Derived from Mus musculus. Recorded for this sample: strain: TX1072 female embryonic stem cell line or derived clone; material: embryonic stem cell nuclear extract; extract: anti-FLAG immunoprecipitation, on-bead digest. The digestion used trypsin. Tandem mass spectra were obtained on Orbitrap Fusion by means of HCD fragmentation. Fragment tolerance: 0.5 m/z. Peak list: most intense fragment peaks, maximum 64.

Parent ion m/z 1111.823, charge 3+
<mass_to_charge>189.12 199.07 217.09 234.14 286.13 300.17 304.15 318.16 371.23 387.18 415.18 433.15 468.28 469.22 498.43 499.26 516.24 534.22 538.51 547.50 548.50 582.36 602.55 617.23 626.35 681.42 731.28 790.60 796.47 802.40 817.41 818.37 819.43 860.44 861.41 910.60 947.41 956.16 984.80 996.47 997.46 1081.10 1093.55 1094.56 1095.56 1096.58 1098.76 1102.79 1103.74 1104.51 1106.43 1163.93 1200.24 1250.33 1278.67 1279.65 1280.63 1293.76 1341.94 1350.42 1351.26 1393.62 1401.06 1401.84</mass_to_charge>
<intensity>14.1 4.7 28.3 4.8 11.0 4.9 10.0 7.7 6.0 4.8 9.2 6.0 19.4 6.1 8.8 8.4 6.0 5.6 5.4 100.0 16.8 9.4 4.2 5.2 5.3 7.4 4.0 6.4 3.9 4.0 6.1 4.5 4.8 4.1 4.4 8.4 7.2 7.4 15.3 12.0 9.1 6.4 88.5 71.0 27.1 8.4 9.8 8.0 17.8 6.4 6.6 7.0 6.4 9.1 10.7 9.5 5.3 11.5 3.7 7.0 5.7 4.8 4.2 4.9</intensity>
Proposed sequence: SESETTNSTAMTAISDSNLDGQPPCDVNPHSK
Match confidence: 0.99
PTMs: none
Elemental formula: C133H213N39O57S2
Theoretical neutral mass: 3332.4409 Da
Cleavages seen: 15 of 31
From protein: MKIAA0858 protein (Lmo7, Q6ZQ32)
Residues: 1578-1609
Species: Mus musculus
Neutral mass: 3332.447 Da
Order taken from the database: S1-E2, N7-L19, G21-Q22, P24-C25, S31-K32
Interpreted peaks: 234.14 y2+, 371.23 y3+, 468.28 y4+, 582.36 y5+, 681.42 y6+, 796.47 y7+, 996.47 y9+, 1093.55 y10+, 547.50 y10++, 1278.67 y12+, 1393.62 y13+, 1350.42 y26++, 217.09 b2+, 304.15 b3+, 433.15 b4+, 534.22 b5+, 199.07 b2-H2O+, 286.13 b3-H2O+, 415.18 b4-H2O+, 516.24 b5-H2O+, 617.23 b6-H2O+, 731.28 b7-H2O+, 819.43 b8-NH3+, 189.12 a2+, 469.22 y4+ 13C, 997.46 y9+ 13C, 1094.56 y10+ 13C, 1279.65 y12+ 13C